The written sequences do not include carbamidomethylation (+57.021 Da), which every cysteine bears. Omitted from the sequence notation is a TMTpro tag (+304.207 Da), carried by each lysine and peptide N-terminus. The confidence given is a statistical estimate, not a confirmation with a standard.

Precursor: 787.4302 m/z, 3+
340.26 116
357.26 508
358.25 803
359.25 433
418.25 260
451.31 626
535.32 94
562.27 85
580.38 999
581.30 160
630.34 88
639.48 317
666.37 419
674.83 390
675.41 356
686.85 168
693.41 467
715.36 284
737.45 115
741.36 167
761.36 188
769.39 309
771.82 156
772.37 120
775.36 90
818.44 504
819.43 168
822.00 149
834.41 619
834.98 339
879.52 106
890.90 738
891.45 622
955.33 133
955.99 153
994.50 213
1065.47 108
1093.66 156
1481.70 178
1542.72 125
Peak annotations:
  580.38 y2
  890.90 b12²⁺
  451.31 y1
  834.41 b11²⁺
  693.41 y3
  674.83 b9-H2O²⁺
  639.48 b8-H2O²⁺
  418.25 b1
  994.50 y5
  761.36 b4-H2O
  1481.70 b10
  741.36 b10²⁺
  581.30 y2+i
  1093.66 b6
  955.33 b13²⁺
  1065.47 y6
  879.52 y4
  562.27 y2-H2O
Plausible peptides:
1. LPTYWQTTADWLEK [99%]
Calculated mass: 2359.2709 Da | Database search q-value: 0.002 | Taxon: Streptomyces formicae | Precursor neutral mass: 2359.269 Da

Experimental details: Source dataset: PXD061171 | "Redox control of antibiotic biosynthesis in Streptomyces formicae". The sample was prepared from Streptomyces formicae. Conditions of this sample: material: whole-cell biomass; medium: SFM agar; time: 5 days growth. Enzyme used for proteolysis: trypsin. The instrument was Orbitrap Eclipse, and the fragmentation method was CID. Fragment m/z values are accurate only to about 0.5.